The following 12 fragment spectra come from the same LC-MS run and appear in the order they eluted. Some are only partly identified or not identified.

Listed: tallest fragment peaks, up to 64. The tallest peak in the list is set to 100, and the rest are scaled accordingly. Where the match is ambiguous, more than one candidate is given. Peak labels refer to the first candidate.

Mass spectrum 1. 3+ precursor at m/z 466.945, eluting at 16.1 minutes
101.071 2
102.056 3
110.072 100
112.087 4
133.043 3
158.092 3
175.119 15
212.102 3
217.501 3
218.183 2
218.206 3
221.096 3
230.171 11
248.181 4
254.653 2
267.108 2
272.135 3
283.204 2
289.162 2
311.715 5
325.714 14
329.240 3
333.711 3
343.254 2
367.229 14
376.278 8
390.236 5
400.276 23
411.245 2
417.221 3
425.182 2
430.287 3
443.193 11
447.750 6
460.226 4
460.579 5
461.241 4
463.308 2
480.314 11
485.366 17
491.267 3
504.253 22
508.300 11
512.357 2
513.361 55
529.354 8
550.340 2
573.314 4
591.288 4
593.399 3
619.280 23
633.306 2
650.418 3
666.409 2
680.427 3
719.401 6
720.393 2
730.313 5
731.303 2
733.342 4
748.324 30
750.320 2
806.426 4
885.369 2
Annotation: y1 +R 175.119 | y3 +HV 411.245 | y4 +P 508.300 | y4 2+ 254.653 | y6 +PN 719.401 | y7 +S 806.426 | b1 +[TMT6plex]-H 367.229 | b2 +I 480.314 | b3 +I 593.399 | b4 +S 680.427 | y1-NH3 158.092 | y4-NH3 491.267 | H immonium 110.072 | R-NH3 immonium 112.087 | tag ion 230.171
Putative peptide: [TMT6plex]-HIISPNPHVR
Probability correct: 0.99
Further peaks fit a co-eluting peptide: [TMT6plex]-LGIHEDSQNR [z=3] - y2 289.162 | b2 400.276 | y3 417.221 | y4 504.253 | b3 513.361 | y5 619.280 | b4 650.418 | y6 748.324

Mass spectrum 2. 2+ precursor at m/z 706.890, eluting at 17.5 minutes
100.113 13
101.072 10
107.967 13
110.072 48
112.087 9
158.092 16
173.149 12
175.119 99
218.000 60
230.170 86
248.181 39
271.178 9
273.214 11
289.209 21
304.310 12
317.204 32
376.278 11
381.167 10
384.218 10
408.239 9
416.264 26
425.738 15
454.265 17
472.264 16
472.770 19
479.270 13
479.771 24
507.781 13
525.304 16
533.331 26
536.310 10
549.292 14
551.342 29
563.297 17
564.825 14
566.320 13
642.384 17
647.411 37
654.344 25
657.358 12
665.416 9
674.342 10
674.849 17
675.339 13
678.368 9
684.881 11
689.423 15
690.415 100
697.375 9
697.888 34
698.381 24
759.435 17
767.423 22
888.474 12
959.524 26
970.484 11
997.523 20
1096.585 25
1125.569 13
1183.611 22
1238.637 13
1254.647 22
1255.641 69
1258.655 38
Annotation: y1 +R 175.119 | y3 +QI 416.264 | y6 +LTE 759.435 | y7 +E 888.474 | y8 +A 959.524 | y9 +H 1096.585 | b1 +[TMT6plex]-S 317.204 | b2 +H 454.265 | b3 +A 525.304 | b4 +E 654.344 | b5 +L 767.423 | b5 2+ 384.218 | b7 +TE 997.523 | b8 +Q 1125.569 | b8 2+ 563.297 | b9 +I 1238.637 | y1-NH3 158.092 | y2-NH3 271.178 | b6-H2O 2+ 425.738 | a1 289.209 | precursor-H2O 2+ 697.888 | precursor-NH3 2+ 698.381 | Q immonium 101.072 | H immonium 110.072 | R-NH3 immonium 112.087 | tag ion 230.170
Putative peptide: [TMT6plex]-SHAELTEQIR
Probability correct: 0.99

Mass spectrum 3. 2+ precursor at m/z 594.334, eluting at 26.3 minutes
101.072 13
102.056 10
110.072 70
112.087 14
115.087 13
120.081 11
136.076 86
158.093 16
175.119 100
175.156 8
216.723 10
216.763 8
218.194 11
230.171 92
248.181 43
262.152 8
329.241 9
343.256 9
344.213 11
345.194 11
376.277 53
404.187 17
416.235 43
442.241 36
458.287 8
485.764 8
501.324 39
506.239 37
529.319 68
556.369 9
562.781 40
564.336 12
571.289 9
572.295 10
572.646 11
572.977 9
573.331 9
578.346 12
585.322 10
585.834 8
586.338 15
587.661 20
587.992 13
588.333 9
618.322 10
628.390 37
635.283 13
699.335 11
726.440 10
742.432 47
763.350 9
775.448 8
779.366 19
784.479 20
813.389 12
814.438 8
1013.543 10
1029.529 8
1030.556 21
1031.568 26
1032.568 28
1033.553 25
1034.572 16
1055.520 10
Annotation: y1 +R 175.119 | y3 +ND 404.187 | b1 +[TMT6plex]-N 344.213 | b3 +VL 556.369 | b5 +LD 784.479 | b7 +ND 1013.543 | y1-NH3 158.093 | precursor-H2O 2+ 585.322 | R-NH3 immonium 112.087 | tag ion 230.171
Putative peptide: [TMT6plex]-NVLLDNDR
Probability correct: 0.80
Next best: another sequence or form - 0.20

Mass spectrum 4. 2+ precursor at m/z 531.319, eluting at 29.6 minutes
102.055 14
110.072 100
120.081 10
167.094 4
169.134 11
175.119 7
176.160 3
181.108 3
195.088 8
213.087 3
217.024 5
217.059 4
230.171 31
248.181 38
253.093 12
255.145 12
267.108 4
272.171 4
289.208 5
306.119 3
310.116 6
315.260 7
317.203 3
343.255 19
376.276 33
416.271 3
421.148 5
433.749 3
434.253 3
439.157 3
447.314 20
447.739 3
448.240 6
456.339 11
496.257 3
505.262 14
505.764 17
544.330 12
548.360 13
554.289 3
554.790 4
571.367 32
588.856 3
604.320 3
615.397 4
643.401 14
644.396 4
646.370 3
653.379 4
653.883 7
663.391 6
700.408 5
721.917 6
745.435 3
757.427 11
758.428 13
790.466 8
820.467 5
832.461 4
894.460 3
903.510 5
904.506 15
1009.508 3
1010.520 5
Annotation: y1 +R 175.119 | y2 +P 272.171 | y5 +QVF 646.370 | y6 +V 745.435 | b1 +[TMT6plex]-S 317.203 | b2 +V 416.271 | b3 +Q 544.330 | b4 +V 643.401 | b5 +F 790.466 | y2-NH3 255.145 | a1 289.208 | F immonium 120.081 | tag ion 230.171
Putative peptide: [TMT6plex]-SVQVFPR
Probability correct: 0.90

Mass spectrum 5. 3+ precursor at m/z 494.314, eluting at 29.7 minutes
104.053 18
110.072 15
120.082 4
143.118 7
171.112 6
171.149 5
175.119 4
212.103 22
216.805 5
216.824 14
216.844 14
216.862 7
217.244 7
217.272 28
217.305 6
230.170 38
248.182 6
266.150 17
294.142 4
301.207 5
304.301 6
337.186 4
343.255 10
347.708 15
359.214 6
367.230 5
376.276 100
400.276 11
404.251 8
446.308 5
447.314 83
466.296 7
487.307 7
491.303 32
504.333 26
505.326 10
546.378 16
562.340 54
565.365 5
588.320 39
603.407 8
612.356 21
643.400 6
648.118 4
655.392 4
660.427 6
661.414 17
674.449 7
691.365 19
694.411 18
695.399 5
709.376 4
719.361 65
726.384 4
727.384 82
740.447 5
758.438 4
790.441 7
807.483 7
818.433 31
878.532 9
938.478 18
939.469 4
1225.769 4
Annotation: y1 +K[TMT6plex] 376.276 | y2 +Q 504.333 | y3 +V 603.407 | y4 +A 674.449 | b1 +[TMT6plex]-H 367.230 | b2 +V 466.296 | b3 +V 565.365 | b4 +E 694.411 | b4 2+ 347.708 | b5 +L 807.483 | b5 2+ 404.251 | b6 +A 878.532 | y2-NH3 487.307 | H immonium 110.072 | tag ion 230.170
Putative peptide: [TMT6plex]-HVVELAVQK[TMT6plex]
Probability correct: 0.99

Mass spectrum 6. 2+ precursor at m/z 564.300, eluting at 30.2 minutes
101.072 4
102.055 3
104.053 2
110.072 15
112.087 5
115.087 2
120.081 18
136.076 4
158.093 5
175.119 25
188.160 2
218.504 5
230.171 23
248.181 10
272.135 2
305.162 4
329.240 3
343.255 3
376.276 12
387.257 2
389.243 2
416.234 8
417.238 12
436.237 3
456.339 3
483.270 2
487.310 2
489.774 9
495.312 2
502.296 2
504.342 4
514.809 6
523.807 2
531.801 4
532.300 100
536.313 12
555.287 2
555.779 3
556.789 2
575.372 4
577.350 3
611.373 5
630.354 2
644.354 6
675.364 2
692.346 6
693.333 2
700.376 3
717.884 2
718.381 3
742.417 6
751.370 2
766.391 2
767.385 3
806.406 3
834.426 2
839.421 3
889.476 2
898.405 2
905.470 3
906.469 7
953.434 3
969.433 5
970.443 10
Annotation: y1 +R 175.119 | b4 675.364 | b5 +M 806.406 | y1-NH3 158.093 | y2-NH3 305.162 | b4-CH4SO 611.373 | b5-CH4SO 742.417 | b6-CH4SO 889.476 | precursor-CH4SO 2+ 532.300 | precursor-H2O 2+ 555.287 | precursor-NH3 2+ 555.779 | Q immonium 101.072 | M immonium 104.053 | R-NH3 immonium 112.087 | F immonium 120.081 | tag ion 230.171
Putative peptide: [TMT6plex]-M[Oxidation]QGLMFR
Probability correct: 0.70
Next best: [TMT6plex]-MQGLM[Oxidation]FR - 0.25
The fragments leave the site open.

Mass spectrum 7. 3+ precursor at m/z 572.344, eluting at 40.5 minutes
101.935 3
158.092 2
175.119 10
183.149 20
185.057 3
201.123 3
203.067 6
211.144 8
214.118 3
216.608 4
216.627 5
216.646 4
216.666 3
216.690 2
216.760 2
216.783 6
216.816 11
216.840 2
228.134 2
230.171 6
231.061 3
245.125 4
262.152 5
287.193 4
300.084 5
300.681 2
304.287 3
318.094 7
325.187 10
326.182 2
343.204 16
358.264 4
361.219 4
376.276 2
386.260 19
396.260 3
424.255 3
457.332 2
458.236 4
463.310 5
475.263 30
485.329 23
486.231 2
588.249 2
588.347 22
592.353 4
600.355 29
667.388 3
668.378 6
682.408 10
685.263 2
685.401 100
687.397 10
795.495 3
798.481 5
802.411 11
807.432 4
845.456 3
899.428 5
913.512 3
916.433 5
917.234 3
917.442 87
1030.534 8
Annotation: y1 +K[TMT6plex] 376.276 | y2 +S 463.310 | y3 +E 592.353 | y5 +SQ 807.432 | b5 682.408 | b6 +I 795.495 | y1-H2O 358.264 | tag ion 230.171
Putative peptide: [TMT6plex]-VPAANILSQESK[TMT6plex]
Probability correct: 0.90

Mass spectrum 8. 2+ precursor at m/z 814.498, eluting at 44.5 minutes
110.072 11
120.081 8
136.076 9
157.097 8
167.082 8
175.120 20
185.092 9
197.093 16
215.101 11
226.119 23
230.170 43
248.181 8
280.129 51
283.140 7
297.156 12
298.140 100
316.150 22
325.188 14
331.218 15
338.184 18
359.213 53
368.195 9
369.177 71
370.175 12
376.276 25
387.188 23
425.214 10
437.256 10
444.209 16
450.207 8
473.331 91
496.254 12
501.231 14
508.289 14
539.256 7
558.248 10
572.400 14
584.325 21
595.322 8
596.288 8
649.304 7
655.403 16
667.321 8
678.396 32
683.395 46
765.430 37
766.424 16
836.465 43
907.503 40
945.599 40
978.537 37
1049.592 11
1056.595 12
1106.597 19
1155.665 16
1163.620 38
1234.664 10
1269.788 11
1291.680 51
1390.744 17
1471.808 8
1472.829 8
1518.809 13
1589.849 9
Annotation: y1 +K[TMT6plex] 376.276 | y2 +P 473.331 | y3 +V 572.400 | y6 +PLY 945.599 | y9 +PQV 1269.788 | b1 +[TMT6plex]-E 359.213 | b3 +PQ 584.325 | b4 +V 683.395 | b7 +PLY 1056.595 | b8 +V 1155.665 | a1 331.218 | a4 655.403 | int(PQV) 325.188 | Y immonium 136.076 | tag ion 230.170
Putative peptide: [TMT6plex]-EPQVPLYVPK[TMT6plex]
Probability correct: 0.99

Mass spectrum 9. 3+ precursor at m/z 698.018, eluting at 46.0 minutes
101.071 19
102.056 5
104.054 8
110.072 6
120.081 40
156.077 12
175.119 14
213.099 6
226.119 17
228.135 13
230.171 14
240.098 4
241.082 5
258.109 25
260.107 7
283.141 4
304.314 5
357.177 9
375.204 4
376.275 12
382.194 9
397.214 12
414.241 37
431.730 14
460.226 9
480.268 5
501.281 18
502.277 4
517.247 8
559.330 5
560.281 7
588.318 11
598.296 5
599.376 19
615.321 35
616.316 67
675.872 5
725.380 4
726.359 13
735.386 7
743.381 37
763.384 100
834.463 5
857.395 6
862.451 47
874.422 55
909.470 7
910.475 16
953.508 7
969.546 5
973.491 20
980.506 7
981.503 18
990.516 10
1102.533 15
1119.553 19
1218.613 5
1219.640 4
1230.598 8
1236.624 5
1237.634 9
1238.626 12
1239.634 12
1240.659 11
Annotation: y1 +R 175.119 | y5 501.281 | y6 +N 615.321 | y7 +Q 743.381 | y8 +M 874.422 | y9 +V 973.491 | y10 +E 1102.533 | y11 +Q 1230.598 | b2 +[TMT6plex]-DD 460.226 | b3 +G 517.247 | b4 +V 616.316 | b5 +F 763.384 | b6 +V 862.451 | b7 +Q 990.516 | b8 +E 1119.553 | b9 +V 1218.613 | y7-NH3 726.359 | y8-NH3 857.395 | a4 588.318 | a5 735.386 | a6 834.463 | int(VQ) 228.135 | int(QE-H2O) 240.098 | int(QE) 258.109 | int(MQ) 260.107 | int(VQE) 357.177 | int(FVQ) 375.204 | Q immonium 101.071 | E immonium 102.056 | M immonium 104.054 | F immonium 120.081 | tag ion 230.171
Putative peptide: [TMT6plex]-DDGVFVQEVMQNSPAAR
Probability correct: 0.99

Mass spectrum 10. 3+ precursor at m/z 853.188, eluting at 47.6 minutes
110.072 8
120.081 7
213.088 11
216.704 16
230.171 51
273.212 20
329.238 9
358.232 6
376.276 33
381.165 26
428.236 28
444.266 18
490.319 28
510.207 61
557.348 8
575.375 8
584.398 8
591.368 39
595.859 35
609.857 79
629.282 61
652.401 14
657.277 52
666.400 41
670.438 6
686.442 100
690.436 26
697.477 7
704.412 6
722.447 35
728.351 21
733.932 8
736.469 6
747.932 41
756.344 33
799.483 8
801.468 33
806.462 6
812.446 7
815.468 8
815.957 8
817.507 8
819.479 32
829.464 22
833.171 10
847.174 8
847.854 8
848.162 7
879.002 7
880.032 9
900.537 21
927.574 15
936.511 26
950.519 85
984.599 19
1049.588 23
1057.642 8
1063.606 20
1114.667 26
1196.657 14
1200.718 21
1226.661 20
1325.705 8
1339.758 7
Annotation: y1 +K[TMT6plex] 376.276 | y3 +AQ 575.375 | y4 +E 704.412 | y5 +L 817.507 | y8 +PSI 1114.667 | y9 2+ +K[TMT6plex] 736.469 | y12 2+ +TSV 880.032 | y15 2+ +IIE 1057.642 | b1 +[TMT6plex]-V 329.238 | b2 +D 444.266 | b3 +I 557.348 | b4 +I 670.438 | b5 +E 799.483 | b6 +T 900.537 | b9 2+ +SVK[TMT6plex] 722.447 | b13 2+ 927.574 | precursor-H2O 3+ 847.174 | tag ion 230.171
Putative peptide: [TMT6plex]-VDIIETSVK[TMT6plex]PSILEAQK[TMT6plex]
Probability correct: 0.99
Further peaks fit a co-eluting peptide: [TMT6plex]-QLLLTEGPHLYYVDPVNK[TMT6plex] [z=3] - y2 490.319 | b3 584.398 | y4 686.442 | b4 697.477 | y5 801.468 | b7 984.599 | y7 1063.606 | y8 1226.661

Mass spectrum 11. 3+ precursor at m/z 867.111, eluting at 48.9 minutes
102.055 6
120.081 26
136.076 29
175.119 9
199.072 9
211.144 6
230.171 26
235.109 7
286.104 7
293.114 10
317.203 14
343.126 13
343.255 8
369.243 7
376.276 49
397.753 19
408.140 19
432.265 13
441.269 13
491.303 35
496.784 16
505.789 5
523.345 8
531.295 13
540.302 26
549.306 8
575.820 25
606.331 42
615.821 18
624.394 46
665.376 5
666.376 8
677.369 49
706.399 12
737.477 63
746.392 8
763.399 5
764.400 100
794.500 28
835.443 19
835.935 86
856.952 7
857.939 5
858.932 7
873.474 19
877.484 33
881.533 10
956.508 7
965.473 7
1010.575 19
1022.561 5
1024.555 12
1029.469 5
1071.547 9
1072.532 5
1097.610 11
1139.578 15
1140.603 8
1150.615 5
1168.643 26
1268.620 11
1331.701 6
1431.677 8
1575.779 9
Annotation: y1 +K[TMT6plex] 376.276 | y2 +D 491.303 | y3 +D 606.331 | y4 +A 677.369 | y5 +S 764.400 | y6 +L 877.484 | y7 +F 1024.555 | y8 +D 1139.578 | y9 +E 1268.620 | y10 +Y 1431.677 | b1 +[TMT6plex]-S 317.203 | b4 +PPL 624.394 | b5 +I 737.477 | b6 +G 794.500 | b7 +S 881.533 | b8 +E 1010.575 | b9 +S 1097.610 | b10 +A 1168.643 | b11 +Y 1331.701 | b13 +ED 1575.779 | y5-H2O 746.392 | int(PL) 211.144 | int(AY) 235.109 | int(YE) 293.114 | int(YED) 408.140 | E immonium 102.055 | F immonium 120.081 | Y immonium 136.076 | tag ion 230.171
Putative peptide: [TMT6plex]-SPPLIGSESAYEDFLSADDK[TMT6plex]
Probability correct: 0.99

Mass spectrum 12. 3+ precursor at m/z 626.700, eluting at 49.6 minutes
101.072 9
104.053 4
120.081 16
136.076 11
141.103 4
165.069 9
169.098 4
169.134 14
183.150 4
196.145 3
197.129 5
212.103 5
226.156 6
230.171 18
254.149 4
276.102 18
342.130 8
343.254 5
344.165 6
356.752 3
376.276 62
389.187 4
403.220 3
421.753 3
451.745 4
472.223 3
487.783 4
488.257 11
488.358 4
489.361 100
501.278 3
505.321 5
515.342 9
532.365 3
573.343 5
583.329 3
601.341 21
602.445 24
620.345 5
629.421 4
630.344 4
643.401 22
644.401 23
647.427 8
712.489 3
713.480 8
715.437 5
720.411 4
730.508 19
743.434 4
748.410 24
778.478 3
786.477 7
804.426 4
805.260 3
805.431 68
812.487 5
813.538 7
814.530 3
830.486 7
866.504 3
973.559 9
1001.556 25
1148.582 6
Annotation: y1 +K[TMT6plex] 376.276 | y2 +L 489.361 | y3 +I 602.445 | y4 +Q 730.508 | b2 +[TMT6plex]-EE 488.257 | b3 +I 601.341 | b4 +F 748.410 | b5 +G 805.431 | b7 +PV 1001.556 | b8 +M[Oxidation] 1148.582 | y4-H2O 712.489 | y4-NH3 713.480 | y5-CH4SO 813.538 | b3-H2O 583.329 | a3 573.343 | a4 720.411 | a7 973.559 | int(PV-CO) 169.134 | int(PV) 197.129 | int(GPV) 254.149 | int(M[Oxidation]Q) 276.102 | int(PVM[Oxidation]) 344.165 | int(M[Oxidation]QI) 389.187 | int(PVM[Oxidation]Q) 472.223 | Q immonium 101.072 | M immonium 104.053 | F immonium 120.081 | tag ion 230.171
Putative peptide: [TMT6plex]-EEIFGPVM[Oxidation]QILK[TMT6plex]
Probability correct: 0.99

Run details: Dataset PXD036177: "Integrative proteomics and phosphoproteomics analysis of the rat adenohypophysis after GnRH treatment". Organism: Rattus norvegicus. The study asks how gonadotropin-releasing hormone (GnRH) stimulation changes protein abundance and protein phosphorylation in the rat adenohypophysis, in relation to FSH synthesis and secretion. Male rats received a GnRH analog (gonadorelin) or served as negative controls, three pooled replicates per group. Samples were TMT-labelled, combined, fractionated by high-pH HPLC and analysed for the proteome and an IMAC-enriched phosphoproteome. Sample conditions: material: adenohypophysis; multiplexed conditions: negative control and GnRH (gonadorelin) treated. The digestion used trypsin. Precursors were fragmented using HCD; instrument: Q Exactive HF.